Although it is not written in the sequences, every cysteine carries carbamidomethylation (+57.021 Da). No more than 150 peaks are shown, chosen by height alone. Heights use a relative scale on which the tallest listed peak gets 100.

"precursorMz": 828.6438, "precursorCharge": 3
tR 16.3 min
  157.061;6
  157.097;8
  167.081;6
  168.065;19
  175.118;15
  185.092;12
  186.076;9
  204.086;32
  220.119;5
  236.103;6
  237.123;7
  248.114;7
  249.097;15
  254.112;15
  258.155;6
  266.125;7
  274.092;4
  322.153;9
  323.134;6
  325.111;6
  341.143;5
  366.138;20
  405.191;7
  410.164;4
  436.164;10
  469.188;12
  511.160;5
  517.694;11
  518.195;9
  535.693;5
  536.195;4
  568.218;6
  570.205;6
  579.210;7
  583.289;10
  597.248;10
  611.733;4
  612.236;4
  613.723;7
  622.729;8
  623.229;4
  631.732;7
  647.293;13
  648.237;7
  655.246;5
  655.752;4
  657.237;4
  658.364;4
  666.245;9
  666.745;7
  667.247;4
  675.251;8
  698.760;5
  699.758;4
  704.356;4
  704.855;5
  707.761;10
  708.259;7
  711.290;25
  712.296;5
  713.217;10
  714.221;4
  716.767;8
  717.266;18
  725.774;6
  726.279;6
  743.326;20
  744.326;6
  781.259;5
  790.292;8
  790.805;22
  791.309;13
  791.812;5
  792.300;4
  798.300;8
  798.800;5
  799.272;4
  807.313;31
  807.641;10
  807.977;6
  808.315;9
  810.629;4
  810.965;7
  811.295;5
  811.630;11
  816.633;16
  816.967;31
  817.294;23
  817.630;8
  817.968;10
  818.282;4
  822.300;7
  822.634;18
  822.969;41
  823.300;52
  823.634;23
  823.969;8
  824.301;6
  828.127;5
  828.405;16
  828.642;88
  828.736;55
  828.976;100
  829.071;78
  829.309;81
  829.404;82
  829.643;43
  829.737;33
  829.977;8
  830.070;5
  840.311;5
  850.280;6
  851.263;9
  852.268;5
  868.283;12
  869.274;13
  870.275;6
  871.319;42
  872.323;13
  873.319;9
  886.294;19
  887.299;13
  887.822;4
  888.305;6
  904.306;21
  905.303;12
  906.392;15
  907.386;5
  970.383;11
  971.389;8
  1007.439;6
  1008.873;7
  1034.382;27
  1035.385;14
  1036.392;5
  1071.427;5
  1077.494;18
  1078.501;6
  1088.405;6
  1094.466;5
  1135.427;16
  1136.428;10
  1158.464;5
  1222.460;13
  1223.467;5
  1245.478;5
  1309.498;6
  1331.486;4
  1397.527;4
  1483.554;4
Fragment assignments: 175.118 = y(1) +R, 469.188 = y(3) +MM(+31.99), 597.248 = y(4) +Q, 711.290 = y(5) +N, 871.319 = y(6) +C, 436.164 = y(6)++, 1034.382 = y(7) +Y, 517.694 = y(7)++, 1135.427 = y(8) +T, 568.218 = y(8)++, 1222.460 = y(9) +S, 611.733 = y(9)++, 1309.498 = y(10) +S, 655.246 = y(10)++, 698.760 = y(11)++ +S, 1483.554 = y(12) +S, 790.805 = y(13)++ +P, 266.125 = b(2) +QH, 904.306 = b(8), 1088.405 = b(10) +PS, 631.732 = b(12)++ +SS, 675.251 = b(13)++ +S, 725.774 = b(14)++ +T, 248.114 = b(2)-H2O, 249.097 = b(2)-NH3, 511.160 = b(4)-NH3, 713.217 = b(6)-NH3, 799.272 = b(7)-H2O, 840.311 = b(8)-CH4SO, 886.294 = b(8)-H2O, 535.693 = b(10)-H2O++, 579.210 = b(11)-H2O++, 622.729 = b(12)-H2O++, 1331.486 = b(13)-H2O, 666.245 = b(13)-H2O++, 716.767 = b(14)-H2O++, 717.266 = b(14)-NH3++, 798.300 = b(15)-H2O++, 807.313 = prec-CH4SO+++, 822.634 = prec-H2O+++, 822.969 = prec-NH3+++, 828.642 = prec+++, 157.097 = int SP-CO, 167.081 = int SP-H2O, 185.092 = int SP, 518.195 = y(7)++ 13C, 536.195 = b(10)-H2O++ 13C, 612.236 = y(9)++ 13C, 623.229 = b(12)-H2O++ 13C, 655.752 = y(10)++ 13C, 666.745 = b(13)-H2O++ 13C, 667.247 = b(13)-H2O++ 13C2, 712.296 = y(5) 13C, 714.221 = b(6)-NH3 13C, 726.279 = b(14)++ 13C, 791.309 = y(13)++ 13C, 791.812 = y(13)++ 13C2, 798.800 = b(15)-H2O++ 13C, 807.641 = prec-CH4SO+++ 13C, 807.977 = prec-CH4SO+++ 13C2, 808.315 = prec-CH4SO+++ 13C3, 823.300 = prec-NH3+++ 13C, 823.634 = prec-NH3+++ 13C2, 823.969 = prec-NH3+++ 13C3, 828.976 = prec+++ 13C, 829.309 = prec+++ 13C2, 829.643 = prec+++ 13C3, 872.323 = y(6) 13C, 873.319 = y(6) 13C2, 887.299 = b(8)-H2O 13C, 888.305 = b(8)-H2O 13C2, 905.303 = b(8) 13C, 1035.385 = y(7) 13C, 1036.392 = y(7) 13C2, 1136.428 = y(8) 13C, 1223.467 = y(9) 13C
Proposed sequence: QHM(+15.99)DSDSSPSSSSTYCNQMM(+31.99)R
Probability: 0.50
Alternatives: QHM(+15.99)DSDSSPSSSSTYCNQM(+31.99)MR (confidence 0.40)
The doubt is over which residue is modified.
Precursor neutral mass: 2482.910 Da

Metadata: Protease used: trypsin. Fragmented by HCD.